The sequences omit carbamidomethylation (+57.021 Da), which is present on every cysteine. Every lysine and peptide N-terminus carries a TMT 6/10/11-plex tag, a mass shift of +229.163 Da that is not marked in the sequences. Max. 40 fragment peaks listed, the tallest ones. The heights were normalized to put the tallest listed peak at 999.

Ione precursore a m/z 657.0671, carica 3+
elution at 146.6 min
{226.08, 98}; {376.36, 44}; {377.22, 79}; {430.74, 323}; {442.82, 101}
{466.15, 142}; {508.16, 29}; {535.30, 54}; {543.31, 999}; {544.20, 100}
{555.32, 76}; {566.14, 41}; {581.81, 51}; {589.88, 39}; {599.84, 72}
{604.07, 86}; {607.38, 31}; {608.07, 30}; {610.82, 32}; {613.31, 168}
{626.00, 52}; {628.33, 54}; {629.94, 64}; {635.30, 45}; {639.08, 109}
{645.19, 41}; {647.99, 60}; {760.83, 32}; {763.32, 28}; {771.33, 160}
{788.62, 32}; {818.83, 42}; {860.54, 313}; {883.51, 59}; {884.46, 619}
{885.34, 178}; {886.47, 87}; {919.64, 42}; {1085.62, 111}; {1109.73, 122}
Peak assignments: 466.15 y4, 763.32 y7, 860.54 y8, 430.74 y8 2+, 1085.62 y10, 543.31 y10 2+, 599.84 y11 2+, 771.33 b5, 884.46 b6, 442.82 b6 2+, 1109.73 b8, 555.32 b8 2+, 604.07 b9 2+, 885.34 b6 13C
Suggested sequence: LAPFLLPQPPSLPPPR
Confidence: highly likely, 90%
Competing matches: none found
Mods: only the fixed ones; Calculated mass: 1968.1763 Da; Protein: Uncharacterized protein (PAPYR_4382, A0ABQ8UQL2); Residues: 253-268; Species: Paratrimastix pyriformis; Order taken from the database: L1-L5, P7-Q8, P10-L12, P13-R16

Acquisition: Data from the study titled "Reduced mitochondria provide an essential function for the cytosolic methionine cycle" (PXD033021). The sample was taken from Paratrimastix pyriformis. Sample conditions: material: cells; tmt channels: differential centrifugation subcellular fractions (LOPIT). Proteins were cut into peptides with trypsin. Peptides were fragmented with CID and the spectra were recorded on Orbitrap Fusion. The fragment scans are low resolution (about ±0.5 m/z).